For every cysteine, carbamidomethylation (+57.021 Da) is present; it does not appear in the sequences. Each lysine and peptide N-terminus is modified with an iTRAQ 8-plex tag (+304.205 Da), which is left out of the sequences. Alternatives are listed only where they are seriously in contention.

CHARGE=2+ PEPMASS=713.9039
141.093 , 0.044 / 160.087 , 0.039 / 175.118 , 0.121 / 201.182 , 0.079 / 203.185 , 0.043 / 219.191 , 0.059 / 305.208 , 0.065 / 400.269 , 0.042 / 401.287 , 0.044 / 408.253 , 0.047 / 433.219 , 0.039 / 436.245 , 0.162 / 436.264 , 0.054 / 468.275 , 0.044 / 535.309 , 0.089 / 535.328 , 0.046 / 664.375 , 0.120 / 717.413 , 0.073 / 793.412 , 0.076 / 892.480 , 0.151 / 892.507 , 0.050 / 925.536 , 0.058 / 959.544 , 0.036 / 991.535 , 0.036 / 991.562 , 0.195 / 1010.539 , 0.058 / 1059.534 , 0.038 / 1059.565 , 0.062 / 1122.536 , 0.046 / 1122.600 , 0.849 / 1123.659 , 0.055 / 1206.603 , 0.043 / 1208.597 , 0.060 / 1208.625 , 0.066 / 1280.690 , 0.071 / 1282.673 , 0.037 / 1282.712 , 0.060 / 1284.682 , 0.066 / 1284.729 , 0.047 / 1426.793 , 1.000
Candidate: MVVETLFQR (prob. 99%)
PTMs: only the fixed ones; Molecular formula: C57[13C]7H107N16[15N]O17S; Precursor mass error: -1.7 ppm; Cleavages seen: 5 of 8; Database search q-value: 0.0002; Protein: Nuclear pore complex protein Nup107 (Nup107, Q8BH74); Protein's organism: Mus musculus
Ions assigned: 175.118 -> y1, 408.253 -> a1, 433.219 -> y3-NH3, 436.245 -> b1, 535.328 -> b2, 664.375 -> y5, 793.412 -> y6, 892.480 -> y7, 959.544 -> b6-H2O, 991.562 -> y8, 1426.793 -> p

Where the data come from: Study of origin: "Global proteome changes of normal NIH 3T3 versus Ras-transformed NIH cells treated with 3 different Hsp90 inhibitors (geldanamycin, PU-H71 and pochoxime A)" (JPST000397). The origin of the sample is Mus musculus. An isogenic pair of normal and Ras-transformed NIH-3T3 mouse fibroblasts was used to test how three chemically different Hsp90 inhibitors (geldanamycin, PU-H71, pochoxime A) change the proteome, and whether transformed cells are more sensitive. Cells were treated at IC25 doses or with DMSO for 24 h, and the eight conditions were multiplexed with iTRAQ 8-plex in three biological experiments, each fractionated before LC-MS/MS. Recorded for this sample: material: cultured fibroblast cells; time: 24 h treatment; medium: DMEM with 10% fetal bovine serum; mixed in run: normal NIH-3T3 and Ras-transformed NIH-3T3 cells treated with vehicle (DMSO), geldanamycin, PU-H71 or pochoxime A. Protein cleavage by trypsin. The mass spectrometer was TripleTOF 5600.